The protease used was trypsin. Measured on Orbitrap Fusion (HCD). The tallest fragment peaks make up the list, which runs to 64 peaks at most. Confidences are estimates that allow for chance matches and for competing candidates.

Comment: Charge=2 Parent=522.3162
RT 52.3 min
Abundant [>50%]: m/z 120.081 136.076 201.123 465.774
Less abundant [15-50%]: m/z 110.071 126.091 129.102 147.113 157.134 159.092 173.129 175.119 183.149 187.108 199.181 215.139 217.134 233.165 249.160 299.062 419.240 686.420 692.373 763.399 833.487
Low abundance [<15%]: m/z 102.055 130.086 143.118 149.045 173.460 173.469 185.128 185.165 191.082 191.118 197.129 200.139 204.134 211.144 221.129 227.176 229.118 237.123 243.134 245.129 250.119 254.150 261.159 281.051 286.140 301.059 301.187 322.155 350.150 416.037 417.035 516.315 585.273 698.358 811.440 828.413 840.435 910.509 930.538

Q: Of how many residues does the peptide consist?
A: Length: 10 residues.

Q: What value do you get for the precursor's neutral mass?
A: The calculation (m/z − 1.00728) × 2 returns 1042.618 Da.

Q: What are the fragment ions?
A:
  147.113 y1
  204.134 y2
  516.315 y5
  686.420 y7
  833.487 y8
  930.538 y9
  465.774 y9++
  211.144 b2
  129.102 y1-H2O
  130.086 y1-NH3
  187.108 y2-NH3
  183.149 a2
  120.081 imm. F

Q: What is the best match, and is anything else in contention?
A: IPFGIAQIGK
Probability correct: 99%

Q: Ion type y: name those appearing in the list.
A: y1, y2, y5, y7, y8 and y9.